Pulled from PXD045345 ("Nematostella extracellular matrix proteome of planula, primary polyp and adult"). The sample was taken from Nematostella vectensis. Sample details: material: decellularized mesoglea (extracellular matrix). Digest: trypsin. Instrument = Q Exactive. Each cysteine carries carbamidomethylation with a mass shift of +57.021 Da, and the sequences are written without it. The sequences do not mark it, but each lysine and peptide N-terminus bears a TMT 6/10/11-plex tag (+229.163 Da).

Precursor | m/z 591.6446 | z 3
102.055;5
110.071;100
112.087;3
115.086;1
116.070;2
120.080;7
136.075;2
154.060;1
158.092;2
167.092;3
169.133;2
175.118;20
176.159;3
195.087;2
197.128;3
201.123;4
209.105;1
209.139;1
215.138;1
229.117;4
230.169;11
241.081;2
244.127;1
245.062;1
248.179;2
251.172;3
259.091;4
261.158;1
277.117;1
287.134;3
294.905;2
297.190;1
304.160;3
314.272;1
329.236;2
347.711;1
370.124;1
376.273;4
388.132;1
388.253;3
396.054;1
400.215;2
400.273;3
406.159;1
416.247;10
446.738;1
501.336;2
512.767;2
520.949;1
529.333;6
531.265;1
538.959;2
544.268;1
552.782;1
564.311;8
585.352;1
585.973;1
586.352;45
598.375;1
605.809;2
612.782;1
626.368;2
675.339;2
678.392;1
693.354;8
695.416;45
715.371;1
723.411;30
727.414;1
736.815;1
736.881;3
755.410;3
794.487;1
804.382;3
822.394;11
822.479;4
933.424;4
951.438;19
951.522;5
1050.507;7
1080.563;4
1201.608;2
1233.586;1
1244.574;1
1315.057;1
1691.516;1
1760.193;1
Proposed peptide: WIGHVEEEFLER
Confidence: firm, 99%
Formula: C79[13C]4H122N19[15N]O23; Share of listed intensity explained: 83%; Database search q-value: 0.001; Protein: Thioredoxin domain-containing protein (NEMVEDRAFT_v1g199788, A7RNN7); Location: 141-152; Neutral mass: 1771.912 Da
Fragment annotation: [(175.118, "y1"), (304.160, "y2"), (564.311, "y4"), (693.354, "y5"), (822.394, "y6"), (951.438, "y7"), (1050.507, "y8"), (1244.574, "y10"), (416.247, "b1"), (529.333, "b2"), (586.352, "b3"), (723.411, "b4"), (822.479, "b5"), (951.522, "b6"), (1080.563, "b7"), (158.092, "y1-NH3"), (287.134, "y2-NH3"), (400.215, "y3-NH3"), (675.339, "y5-H2O"), (804.382, "y6-H2O"), (933.424, "y7-H2O"), (388.253, "a1"), (501.336, "a2"), (695.416, "a4"), (794.487, "a5"), (167.092, "int. GH-CO"), (195.087, "int. GH"), (201.123, "int. VE-CO"), (229.117, "int. VE"), (241.081, "int. EE-H2O"), (259.091, "int. EE"), (261.158, "int. FL"), (277.117, "int. EF"), (370.124, "int. EEE-H2O"), (388.132, "int. EEE"), (406.159, "int. EEF"), (102.055, "imm. E"), (110.071, "imm. H"), (112.087, "imm. R-NH3"), (120.080, "imm. F"), (230.169, "cleaved tag")]